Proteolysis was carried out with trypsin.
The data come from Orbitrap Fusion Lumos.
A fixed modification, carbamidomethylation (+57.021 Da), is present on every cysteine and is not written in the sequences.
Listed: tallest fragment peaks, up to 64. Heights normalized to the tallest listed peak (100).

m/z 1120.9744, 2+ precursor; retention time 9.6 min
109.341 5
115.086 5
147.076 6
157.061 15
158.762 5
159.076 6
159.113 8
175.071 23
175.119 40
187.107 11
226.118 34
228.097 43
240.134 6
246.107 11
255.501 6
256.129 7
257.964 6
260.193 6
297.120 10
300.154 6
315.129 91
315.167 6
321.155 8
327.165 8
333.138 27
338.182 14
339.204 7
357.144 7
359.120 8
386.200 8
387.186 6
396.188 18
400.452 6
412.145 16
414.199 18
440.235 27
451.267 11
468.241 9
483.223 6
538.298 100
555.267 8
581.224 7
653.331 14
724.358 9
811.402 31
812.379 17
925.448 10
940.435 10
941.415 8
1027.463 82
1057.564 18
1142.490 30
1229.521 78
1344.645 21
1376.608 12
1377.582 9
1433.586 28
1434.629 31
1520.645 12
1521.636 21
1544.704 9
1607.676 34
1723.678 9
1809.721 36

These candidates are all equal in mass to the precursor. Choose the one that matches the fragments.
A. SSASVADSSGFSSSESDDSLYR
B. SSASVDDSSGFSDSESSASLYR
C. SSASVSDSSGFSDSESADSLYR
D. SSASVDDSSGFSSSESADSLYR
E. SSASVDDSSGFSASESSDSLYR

Selected: C, SSASVSDSSGFSDSESADSLYR. Matches among the b and y ions: 9 for A, 8 for B, 18 for C, 13 for D and 9 for E.

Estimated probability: 99%
Peak labels:
| m/z | ion |
|---|---|
| 147.076 | a2 |
| 157.061 | b2-H2O |
| 159.076 | int. SA |
| 159.113 | int. SV-CO |
| 175.071 | b2 |
| 175.119 | y1 |
| 187.107 | int. SV |
| 228.097 | b3-H2O |
| 246.107 | b3 |
| 315.129 | b4-H2O |
| 321.155 | y2-NH3 |
| 333.138 | b4 |
| 338.182 | y2 |
| 387.186 | int. ADSL |
| 414.199 | b5-H2O |
| 451.267 | y3 |
| 538.298 | y4 |
| 653.331 | y5 |
| 724.358 | y6 |
| 811.402 | y7 |
| 940.435 | y8 |
| 1027.463 | y9 |
| 1142.490 | y10 |
| 1229.521 | y11 |
| 1376.608 | y12 |
| 1520.645 | y14 |
| 1521.636 | y14 isotope |
| 1607.676 | y15 |
| 1809.721 | y17 |